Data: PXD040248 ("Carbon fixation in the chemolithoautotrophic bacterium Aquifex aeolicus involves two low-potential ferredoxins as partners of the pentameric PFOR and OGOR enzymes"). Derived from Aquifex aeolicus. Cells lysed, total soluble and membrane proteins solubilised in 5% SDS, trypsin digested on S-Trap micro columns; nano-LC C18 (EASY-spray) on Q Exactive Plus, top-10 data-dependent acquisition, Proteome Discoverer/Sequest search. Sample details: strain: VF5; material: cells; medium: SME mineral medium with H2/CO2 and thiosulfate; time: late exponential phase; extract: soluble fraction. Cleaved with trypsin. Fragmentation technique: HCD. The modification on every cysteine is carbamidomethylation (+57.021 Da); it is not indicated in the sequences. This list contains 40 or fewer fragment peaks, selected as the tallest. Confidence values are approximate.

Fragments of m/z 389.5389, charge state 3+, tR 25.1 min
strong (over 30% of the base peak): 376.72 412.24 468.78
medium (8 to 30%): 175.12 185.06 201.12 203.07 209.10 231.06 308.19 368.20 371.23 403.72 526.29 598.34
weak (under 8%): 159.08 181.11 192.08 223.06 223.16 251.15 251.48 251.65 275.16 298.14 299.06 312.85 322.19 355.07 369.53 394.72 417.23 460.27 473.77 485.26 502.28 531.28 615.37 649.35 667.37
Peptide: DDIAHLGNRR 99%
Elemental formula: C47H79N19O16 | Precursor mass error: -0.3 ppm | Matched intensity: 79% | Bond coverage: 7 of 9 | Measured neutral mass: 1165.595 Da
Fragment ions:
ion	m/z
y1	175.12
y4	502.28
y4^2	251.65
y5	615.37
y5^2	308.19
y6^2	376.72
y7^2	412.24
y7^3	275.16
y8^2	468.78
y8^3	312.85
y9^2	526.29
b2	231.06
y4-NH3	485.26
y5-NH3	598.34
y6-NH3^2	368.20
y7-NH3^2	403.72
y8-NH3^2	460.27
a2	203.07
AH-CO internal	181.11
AH internal	209.10
HL-CO internal	223.16
HL internal	251.15
IAH internal	322.19